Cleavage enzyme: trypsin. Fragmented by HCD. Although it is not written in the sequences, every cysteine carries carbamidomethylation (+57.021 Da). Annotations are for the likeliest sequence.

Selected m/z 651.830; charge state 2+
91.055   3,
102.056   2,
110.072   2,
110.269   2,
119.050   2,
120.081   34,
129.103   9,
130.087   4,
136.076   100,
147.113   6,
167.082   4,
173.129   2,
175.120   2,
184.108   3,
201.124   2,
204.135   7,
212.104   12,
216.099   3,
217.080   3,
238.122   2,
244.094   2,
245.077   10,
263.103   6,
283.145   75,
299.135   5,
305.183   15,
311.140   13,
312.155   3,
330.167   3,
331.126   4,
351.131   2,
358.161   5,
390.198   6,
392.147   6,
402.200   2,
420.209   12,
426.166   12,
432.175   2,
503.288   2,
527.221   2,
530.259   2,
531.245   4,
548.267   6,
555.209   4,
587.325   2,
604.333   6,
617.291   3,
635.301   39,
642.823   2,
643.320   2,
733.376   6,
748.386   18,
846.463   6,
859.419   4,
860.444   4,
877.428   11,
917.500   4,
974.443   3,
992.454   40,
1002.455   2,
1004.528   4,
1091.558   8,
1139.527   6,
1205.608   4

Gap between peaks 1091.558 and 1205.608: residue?
The separation is 114.050, consistent with asparagine (N) at residue mass 114.043.

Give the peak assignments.
imm(E) 102.056, y1-H2O 129.103, y1-NH3 130.087, y1 147.113, a2 184.108, b2 212.104, b3 299.135, y4 390.198, y5 503.288, y6 604.333, precursor-H2O(2+) 642.823, precursor-NH3(2+) 643.320, y7 733.376, y8 846.463, y9 917.500, y10 1004.528, y11 1091.558, b12-NH3 1139.527, y12 1205.608

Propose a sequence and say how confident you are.
- PNSSALETLGGEK - 99%

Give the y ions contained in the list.
y1, y4, y5, y6, y7, y8, y9, y10, y11 and y12.